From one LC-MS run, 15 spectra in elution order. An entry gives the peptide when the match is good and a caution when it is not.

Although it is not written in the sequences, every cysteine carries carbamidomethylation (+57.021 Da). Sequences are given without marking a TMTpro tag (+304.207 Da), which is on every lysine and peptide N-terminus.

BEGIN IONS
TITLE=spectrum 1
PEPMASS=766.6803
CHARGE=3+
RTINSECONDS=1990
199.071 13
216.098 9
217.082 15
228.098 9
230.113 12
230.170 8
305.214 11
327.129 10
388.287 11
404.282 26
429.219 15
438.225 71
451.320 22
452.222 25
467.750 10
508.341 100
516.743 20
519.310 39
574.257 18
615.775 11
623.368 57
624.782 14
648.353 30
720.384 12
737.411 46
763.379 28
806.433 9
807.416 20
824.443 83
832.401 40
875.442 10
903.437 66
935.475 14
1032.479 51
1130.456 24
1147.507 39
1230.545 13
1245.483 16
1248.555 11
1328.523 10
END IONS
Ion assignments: y1 (451.320); y2 (508.341); y3 (623.368); y4 (737.411); y5 (824.443); b1 (404.282); b2 (519.310); b3 (648.353); b4 (763.379); b7 (1130.456); b8 (1245.483); y4-17 (720.384); y5-18 (806.433); y5-17 (807.416); y6-17 (935.475); y6-18^2 (467.750); b5-98 (832.401); b6-98 (903.437); b7-98 (1032.479); b8-98 (1147.507); b9-98 (1248.555); b9-18 (1328.523); internal-DT-18 (199.071); internal-QS (216.098); internal-DT (217.082); internal-TQ (230.113); cleaved tag (305.214)
Assignment: VDEDS(+79.97)AEDTQSNDGK, probability 99%
Molecular formula: C77[13C]14H147N20[15N]4O42P | From protein: STE20-like serine/threonine-protein kinase (SLK, Q9H2G2)

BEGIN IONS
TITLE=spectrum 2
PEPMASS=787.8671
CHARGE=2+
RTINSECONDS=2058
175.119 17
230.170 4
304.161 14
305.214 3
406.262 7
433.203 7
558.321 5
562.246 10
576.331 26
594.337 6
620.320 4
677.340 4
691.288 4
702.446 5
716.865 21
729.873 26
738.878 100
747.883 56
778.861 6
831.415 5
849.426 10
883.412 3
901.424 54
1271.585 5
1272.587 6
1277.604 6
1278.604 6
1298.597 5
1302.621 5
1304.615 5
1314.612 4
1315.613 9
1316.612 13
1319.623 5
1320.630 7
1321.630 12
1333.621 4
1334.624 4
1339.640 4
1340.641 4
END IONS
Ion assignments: y1 (175.119); y2 (304.161); y3 (433.203); y4 (562.246); y5 (691.288); y7 (901.424); b1 (406.262); y7-18 (883.412); b3-98 (576.331); parent-98^2 (738.878); parent-18^2 (778.861); cleaved tag (305.214)
Assignment: TTS(+79.97)PLEEEER, probability 95%
Molecular formula: C56[13C]7H105N14[15N]2O28P | From protein: Apoptotic chromatin condensation inducer in the nucleus (ACIN1, Q9UKV3)

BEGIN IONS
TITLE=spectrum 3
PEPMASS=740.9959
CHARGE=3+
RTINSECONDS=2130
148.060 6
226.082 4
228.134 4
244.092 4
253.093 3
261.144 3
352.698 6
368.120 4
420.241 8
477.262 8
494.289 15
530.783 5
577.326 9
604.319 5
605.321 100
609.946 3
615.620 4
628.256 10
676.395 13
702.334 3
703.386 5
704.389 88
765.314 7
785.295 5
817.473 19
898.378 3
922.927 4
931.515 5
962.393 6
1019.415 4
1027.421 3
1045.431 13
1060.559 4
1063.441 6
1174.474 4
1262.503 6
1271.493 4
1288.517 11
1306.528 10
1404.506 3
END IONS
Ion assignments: y1 (148.060); y2 (261.144); y5 (628.256); y6 (765.314); y11 (1404.506); b1 (420.241); b2 (477.262); b3 (605.321); b4 (704.389); b5 (817.473); b6 (931.515); b7 (1060.559); y8-98 (962.393); y9-98 (1063.441); y11-98 (1306.528); a3 (577.326); a4 (676.395); internal-NE-18 (226.082); internal-QV (228.134); internal-NE (244.092); internal-HD (253.093); internal-HDD (368.120)
Assignment: DGQVINETS(+79.97)QHHDDLE, probability 90%; alternatively DGQVINET(+79.97)SQHHDDLE, probability 5%
The peaks do not settle the modification site.
Molecular formula: C82[13C]7H139N24[15N]2O38P | From protein: Vimentin (VIM, P08670)

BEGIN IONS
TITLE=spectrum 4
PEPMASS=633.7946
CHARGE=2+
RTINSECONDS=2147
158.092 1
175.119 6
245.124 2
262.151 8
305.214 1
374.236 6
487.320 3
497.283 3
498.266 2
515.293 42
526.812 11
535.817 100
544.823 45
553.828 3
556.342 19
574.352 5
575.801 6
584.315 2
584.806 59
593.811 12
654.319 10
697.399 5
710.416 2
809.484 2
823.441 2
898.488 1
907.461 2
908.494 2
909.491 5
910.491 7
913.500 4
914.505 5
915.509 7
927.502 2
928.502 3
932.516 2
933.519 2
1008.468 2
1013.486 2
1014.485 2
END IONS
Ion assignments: y1 (175.119); y2 (262.151); y5 (515.293); y1-17 (158.092); y2-17 (245.124); y5-18 (497.283); y5-17 (498.266); y6-98 (584.315); y7-98 (697.399); b2-98 (487.320); b3-98 (654.319); b6-98 (907.461); parent-98^2 (584.806); cleaved tag (305.214)
Assignment: S(+79.97)LS(+79.97)PGVSR, probability 99%
Molecular formula: C41[13C]7H86N12[15N]2O21P2 | From protein: Apoptotic chromatin condensation inducer in the nucleus (ACIN1, Q9UKV3)

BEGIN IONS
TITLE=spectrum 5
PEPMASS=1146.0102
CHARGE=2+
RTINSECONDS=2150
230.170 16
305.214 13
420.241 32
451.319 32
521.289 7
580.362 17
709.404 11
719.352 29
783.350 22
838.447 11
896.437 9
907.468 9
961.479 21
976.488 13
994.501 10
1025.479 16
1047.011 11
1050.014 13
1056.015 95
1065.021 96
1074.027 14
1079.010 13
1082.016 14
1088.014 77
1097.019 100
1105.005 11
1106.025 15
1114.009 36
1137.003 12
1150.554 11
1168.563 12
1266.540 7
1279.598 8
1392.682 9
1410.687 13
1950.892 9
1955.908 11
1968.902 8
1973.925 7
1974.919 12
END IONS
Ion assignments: y1 (451.319); y2 (580.362); y3 (709.404); y4 (838.447); y8 (1266.540); b1 (420.241); b2 (521.289); b4 (783.350); b5 (896.437); b6 (1025.479); y5-98 (907.468); y6-98 (994.501); y8-98 (1168.563); y10-98 (1410.687); b4-64 (719.352); b6-64 (961.479); parent-98^2 (1097.019); parent-64^2 (1114.009); parent-18^2 (1137.003); cleaved tag (305.214)
Assignment: DTM(+15.99)DLESSSS(+79.97)EEEK, probability 80%; alternatively DTM(+15.99)DLESSS(+79.97)SEEEK, probability 10%
The peaks do not settle the modification site.
From protein: Transport and Golgi organization protein 1 homolog (MIA3, Q5JRA6)

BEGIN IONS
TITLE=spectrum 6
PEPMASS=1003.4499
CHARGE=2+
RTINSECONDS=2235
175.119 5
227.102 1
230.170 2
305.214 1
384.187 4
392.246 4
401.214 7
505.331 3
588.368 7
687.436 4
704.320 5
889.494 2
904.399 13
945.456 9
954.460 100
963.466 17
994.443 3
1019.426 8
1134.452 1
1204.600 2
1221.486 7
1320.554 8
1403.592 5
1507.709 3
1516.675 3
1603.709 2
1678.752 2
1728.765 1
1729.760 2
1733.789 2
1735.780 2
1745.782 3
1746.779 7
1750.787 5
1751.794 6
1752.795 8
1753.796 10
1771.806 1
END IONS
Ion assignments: y1 (175.119); y3 (401.214); y6 (704.320); y8 (904.399); y9 (1019.426); y10 (1134.452); y11 (1221.486); y12 (1320.554); b1 (392.246); b2 (505.331); y3-17 (384.187); y13-98 (1403.592); y14-98 (1516.675); b3-98 (588.368); b4-98 (687.436); b6-98 (889.494); b9-98 (1204.600); b12-98 (1507.709); b14-98 (1733.789); parent-98^2 (954.460); parent-18^2 (994.443); internal-EP (227.102); cleaved tag (305.214)
Assignment: SLT(+79.97)VSDDAESSEPER, probability 99%
Molecular formula: C72[13C]7H130N19[15N]2O37P | From protein: Biorientation of chromosomes in cell division protein 1-like 1 (BOD1L1, Q8NFC6)

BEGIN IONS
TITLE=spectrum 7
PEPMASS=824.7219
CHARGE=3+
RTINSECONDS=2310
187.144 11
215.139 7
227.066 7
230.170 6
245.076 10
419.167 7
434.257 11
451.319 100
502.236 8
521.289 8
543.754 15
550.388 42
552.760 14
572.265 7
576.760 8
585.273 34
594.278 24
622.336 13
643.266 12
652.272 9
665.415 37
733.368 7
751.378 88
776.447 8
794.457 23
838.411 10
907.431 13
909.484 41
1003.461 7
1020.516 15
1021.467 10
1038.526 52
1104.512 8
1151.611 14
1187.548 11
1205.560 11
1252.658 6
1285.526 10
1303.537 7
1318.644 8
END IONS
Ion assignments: y1 (451.319); y2 (550.388); y3 (665.415); y4 (794.457); y5 (909.484); y6 (1038.526); y7 (1151.611); y8 (1252.658); b1 (434.257); b2 (521.289); b3 (622.336); b4 (751.378); b5 (838.411); y4-18 (776.447); y6-18 (1020.516); b4-18 (733.368); b6-98 (907.431); b7-98 (1021.467); b9-18 (1303.537); internal-TI-28 (187.144); internal-TI (215.139); internal-ED-18 (227.066); internal-ED (245.076)
Assignment: ESTESS(+79.97)NTTIEDEDVK, probability 90%
Molecular formula: C86[13C]14H165N20[15N]4O45P | From protein: Calcium/calmodulin-dependent protein kinase type II subunit delta (CAMK2D, Q13557)

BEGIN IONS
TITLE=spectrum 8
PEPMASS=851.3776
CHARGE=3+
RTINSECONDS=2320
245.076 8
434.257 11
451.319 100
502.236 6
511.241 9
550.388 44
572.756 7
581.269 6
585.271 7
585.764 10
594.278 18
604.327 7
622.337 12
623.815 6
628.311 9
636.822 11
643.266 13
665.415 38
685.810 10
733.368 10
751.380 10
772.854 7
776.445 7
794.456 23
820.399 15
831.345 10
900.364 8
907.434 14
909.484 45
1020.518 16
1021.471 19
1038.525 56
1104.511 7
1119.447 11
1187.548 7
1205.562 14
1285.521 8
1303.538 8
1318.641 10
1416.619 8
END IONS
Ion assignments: y1 (451.319); y2 (550.388); y3 (665.415); y4 (794.456); y5 (909.484); y6 (1038.525); b1 (434.257); b3 (622.337); b4 (751.380); b7 (1119.447); y4-18 (776.445); y6-18 (1020.518); b3-18 (604.327); b4-18 (733.368); b5-98 (820.399); b5-18 (900.364); b6-98 (907.434); b7-98 (1021.471); b9-98 (1303.538); b10-98 (1416.619); internal-ED (245.076)
Assignment: ESTES(+79.97)SNTT(+79.97)IEDEDVK, probability 30%; alternatively ESTES(+79.97)SNT(+79.97)TIEDEDVK, probability 25%; alternatively ESTESS(+79.97)NTT(+79.97)IEDEDVK, probability 10%; alternatively ESTESS(+79.97)NT(+79.97)TIEDEDVK, probability 10%; alternatively none of these, probability 25%
The peaks do not settle the modification site.

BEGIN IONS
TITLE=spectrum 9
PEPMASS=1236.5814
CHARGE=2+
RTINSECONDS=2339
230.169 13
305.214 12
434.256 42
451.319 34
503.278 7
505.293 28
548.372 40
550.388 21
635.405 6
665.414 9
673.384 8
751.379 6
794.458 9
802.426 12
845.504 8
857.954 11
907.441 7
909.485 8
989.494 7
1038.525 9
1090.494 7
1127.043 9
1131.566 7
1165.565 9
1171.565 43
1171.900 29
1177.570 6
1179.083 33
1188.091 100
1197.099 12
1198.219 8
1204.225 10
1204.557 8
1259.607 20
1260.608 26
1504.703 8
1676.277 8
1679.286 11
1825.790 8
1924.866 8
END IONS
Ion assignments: y1 (451.319); y2 (550.388); y3 (665.414); y4 (794.458); y5 (909.485); y6 (1038.525); b1 (434.256); b4 (751.379); b2-18 (503.278); cleaved tag (305.214)
Assignment: ESTES(+79.97)SNTTIEDEDVK, probability 45%; alternatively ESTESS(+79.97)NTTIEDEDVK, probability 25%; alternatively ESTESSNT(+79.97)TIEDEDVK, probability 15%; alternatively ESTESSNTT(+79.97)IEDEDVK, probability 5%
The peaks do not settle the modification site.
From protein: Calcium/calmodulin-dependent protein kinase type II subunit delta (CAMK2D, Q13557)

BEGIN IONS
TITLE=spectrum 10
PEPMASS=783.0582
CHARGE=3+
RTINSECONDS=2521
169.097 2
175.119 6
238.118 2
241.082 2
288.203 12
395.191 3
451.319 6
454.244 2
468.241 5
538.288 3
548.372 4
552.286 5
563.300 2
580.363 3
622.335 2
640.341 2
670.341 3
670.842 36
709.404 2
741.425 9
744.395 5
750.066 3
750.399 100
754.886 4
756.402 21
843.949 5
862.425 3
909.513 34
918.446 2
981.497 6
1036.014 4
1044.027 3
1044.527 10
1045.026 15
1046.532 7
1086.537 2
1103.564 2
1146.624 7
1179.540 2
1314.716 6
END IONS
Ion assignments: y1 (175.119); y2 (288.203); y7 (741.425); y9 (909.513); b2 (563.300); b5^2 (468.241); b7 (1103.564); b7^2 (552.286); y12-98 (1146.624); y14-98 (1314.716); y17-98^2 (843.949); b5-17 (918.446); b7-17 (1086.537); b10-98^2 (670.842); b12-98^2 (754.886); b17-98^2 (981.497); a3 (622.335); parent-98^3 (750.399); internal-PA (169.097); internal-EPAP (395.191); internal-REPA (454.244)
Assignment: EESREPAPAS(+79.97)PAPAGVEIR, probability 90%
Molecular formula: C91[13C]7H161N26[15N]2O36P | From protein: Isoform LCRMP-4 of Dihydropyrimidinase-related protein 3 (DPYSL3, Q14195-2)

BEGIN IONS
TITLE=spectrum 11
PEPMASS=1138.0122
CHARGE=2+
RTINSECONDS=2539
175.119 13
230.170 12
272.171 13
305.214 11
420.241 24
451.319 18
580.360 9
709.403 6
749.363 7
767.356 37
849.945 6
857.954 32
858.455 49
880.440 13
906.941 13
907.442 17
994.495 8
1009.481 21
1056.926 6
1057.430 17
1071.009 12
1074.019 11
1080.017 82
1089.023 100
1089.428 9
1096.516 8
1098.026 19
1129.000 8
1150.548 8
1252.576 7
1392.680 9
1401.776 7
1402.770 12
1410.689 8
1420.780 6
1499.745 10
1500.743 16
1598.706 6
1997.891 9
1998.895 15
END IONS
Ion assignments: y1 (451.319); y2 (580.360); y3 (709.403); b1 (420.241); b4 (767.356); b5 (880.440); b6 (1009.481); b7 (1096.516); y6-98 (994.495); y10-98 (1410.689); b9-98 (1252.576); parent-98^2 (1089.023); parent-18^2 (1129.000); cleaved tag (305.214)
Assignment: DTMDLESSS(+79.97)SEEEK, probability 60%; alternatively DTMDLESSSS(+79.97)EEEK, probability 20%; alternatively DTMDLESS(+79.97)SSEEEK, probability 15%
The peaks do not settle the modification site.
From protein: Transport and Golgi organization protein 1 homolog (MIA3, Q5JRA6)

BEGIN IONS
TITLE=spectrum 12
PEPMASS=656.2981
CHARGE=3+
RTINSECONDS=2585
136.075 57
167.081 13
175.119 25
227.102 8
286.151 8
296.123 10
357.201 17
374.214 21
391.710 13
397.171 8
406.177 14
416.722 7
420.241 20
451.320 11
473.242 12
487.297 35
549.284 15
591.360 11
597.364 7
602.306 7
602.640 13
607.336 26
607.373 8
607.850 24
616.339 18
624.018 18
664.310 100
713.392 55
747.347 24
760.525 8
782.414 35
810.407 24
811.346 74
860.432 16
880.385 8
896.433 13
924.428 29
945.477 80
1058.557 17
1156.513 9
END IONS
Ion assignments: y1 (175.119); y3 (374.214); y4 (487.297); y5 (616.339); y6 (713.392); y6^2 (357.201); y7 (880.385); b1 (420.241); b2 (549.284); b3 (664.310); b4 (811.346); b5 (924.428); y2-17 (286.151); y7-98 (782.414); y7-98^2 (391.710); y8-98 (945.477); y8-98^2 (473.242); y9-98 (1058.557); b4-64 (747.347); b5-64 (860.432); b7-98 (1156.513); a5 (896.433); internal-PE (227.102); Imm-Y (136.075)
Assignment: DEDM(+15.99)LYS(+79.97)PELAQR, probability 99%
Molecular formula: C74[13C]7H129N18[15N]2O32PS | From protein: WW domain-binding protein 11 (WBP11, Q9Y2W2)

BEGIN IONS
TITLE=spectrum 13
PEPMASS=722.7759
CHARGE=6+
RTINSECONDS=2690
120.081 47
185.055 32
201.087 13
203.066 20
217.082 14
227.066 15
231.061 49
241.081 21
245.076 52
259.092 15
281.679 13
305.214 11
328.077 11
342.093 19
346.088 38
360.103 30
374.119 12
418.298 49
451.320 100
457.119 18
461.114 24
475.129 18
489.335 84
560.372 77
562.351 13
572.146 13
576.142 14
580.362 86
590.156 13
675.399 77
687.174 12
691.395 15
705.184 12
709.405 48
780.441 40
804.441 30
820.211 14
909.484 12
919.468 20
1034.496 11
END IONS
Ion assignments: y1 (451.320); y2 (580.362); y3 (709.405); y4 (780.441); y5 (909.484); b1 (418.298); b2 (489.335); b3 (560.372); b4 (675.399); b5 (804.441); b6 (919.468); b7 (1034.496); y2-18 (562.351); y2-18^2 (281.679); y3-18 (691.395); internal-EA (201.087); internal-DD-28 (203.066); internal-DE-28 (217.082); internal-DE-18 (227.066); internal-DD (231.061); internal-EE-18 (241.081); internal-DE (245.076); internal-EE (259.092); internal-DED-18 (342.093); internal-DDD (346.088); internal-DED (360.103); internal-DEE (374.119); internal-DDDD (461.114); internal-DEDD (475.129); Imm-F (120.081); cleaved tag (305.214)
Assignment: LAADEDDDDDDEEDDDEDDDDDDFDDEEAEEK, probability 90%
Molecular formula: C158[13C]14H245N35[15N]4O91 | From protein: Nucleophosmin (NPM1, P06748)

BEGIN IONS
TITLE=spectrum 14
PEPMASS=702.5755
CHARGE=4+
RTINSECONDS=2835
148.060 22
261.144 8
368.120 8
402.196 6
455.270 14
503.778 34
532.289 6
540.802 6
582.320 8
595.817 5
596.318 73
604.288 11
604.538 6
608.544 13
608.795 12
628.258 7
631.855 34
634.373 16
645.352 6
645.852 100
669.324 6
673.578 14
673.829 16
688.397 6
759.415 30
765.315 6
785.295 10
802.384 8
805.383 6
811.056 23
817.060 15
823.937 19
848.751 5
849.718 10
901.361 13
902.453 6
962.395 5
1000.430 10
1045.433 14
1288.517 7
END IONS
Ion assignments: y1 (148.060); y2 (261.144); y5 (628.258); y6 (765.315); b3 (634.373); b6^2 (503.778); b7^2 (532.289); b8^2 (596.318); b9^2 (645.852); b11^2 (759.415); b12^2 (823.937); b19^3 (849.718); y8-98 (962.395); internal-HDD (368.120)
Assignment: TVETRDGQVINETS(+79.97)QHHDDLE, probability 90%; alternatively TVETRDGQVINET(+79.97)SQHHDDLE, probability 10%
The peaks do not settle the modification site.
Molecular formula: C106[13C]7H181N32[15N]2O47P | From protein: Vimentin (VIM, P08670)

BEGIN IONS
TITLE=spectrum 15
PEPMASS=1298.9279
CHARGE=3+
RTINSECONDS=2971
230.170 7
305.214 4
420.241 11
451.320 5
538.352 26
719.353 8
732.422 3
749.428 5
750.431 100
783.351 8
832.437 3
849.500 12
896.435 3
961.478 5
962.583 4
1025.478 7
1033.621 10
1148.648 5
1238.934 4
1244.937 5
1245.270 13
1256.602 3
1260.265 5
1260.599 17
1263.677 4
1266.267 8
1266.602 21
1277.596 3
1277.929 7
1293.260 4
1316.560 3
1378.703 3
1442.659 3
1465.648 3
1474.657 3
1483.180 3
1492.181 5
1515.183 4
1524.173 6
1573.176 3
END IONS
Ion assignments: y1 (451.320); y2 (538.352); y4 (750.431); y5 (849.500); y6 (962.583); y7 (1033.621); y8 (1148.648); y9 (1263.677); y10 (1378.703); b1 (420.241); b4 (783.351); b5 (896.435); b6 (1025.478); b17^2 (1316.560); b22^2 (1573.176); y4-18 (732.422); y17-17^2 (1256.602); b4-64 (719.353); b5-64 (832.437); b6-64 (961.478); b21-98^2 (1474.657); b22-98^2 (1524.173); parent-98^3 (1266.267); parent-64^3 (1277.596); parent-17^3 (1293.260); cleaved tag (305.214); parent-98^3 isotope (1266.602); parent-64^3 isotope (1277.929)
Assignment: DTM(+15.99)DLESS(+79.97)SSEEEKEDDDDALVPDSK, probability 30%; alternatively DTM(+15.99)DLES(+79.97)SSSEEEKEDDDDALVPDSK, probability 30%; alternatively DTM(+15.99)DLESSS(+79.97)SEEEKEDDDDALVPDSK, probability 20%; alternatively DTM(+15.99)DLESSSS(+79.97)EEEKEDDDDALVPDSK, probability 20%
The peaks do not settle the modification site.
From protein: Transport and Golgi organization protein 1 homolog (MIA3, Q5JRA6)

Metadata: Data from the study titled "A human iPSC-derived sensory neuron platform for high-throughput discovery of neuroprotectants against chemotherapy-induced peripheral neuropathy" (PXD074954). Organism of origin: Homo sapiens. The study builds a human iPSC-derived sensory neuron model of paclitaxel-induced axon degeneration and screens kinase inhibitors for neuroprotection, identifying STE20 kinases (MAP4K4, MINK1, TNIK) as targets. This dataset holds the 24 high-pH reversed-phase fractions of one TMTpro 18plex phosphoproteome multiplex, in which the compared conditions are mixed within each run. The sample: run type: fraction series; extract: Fe-NTA phosphopeptide enrichment; fraction: 17. Proteins were digested with trypsin. The instrument was Orbitrap Ascend, and the fragmentation method was HCD.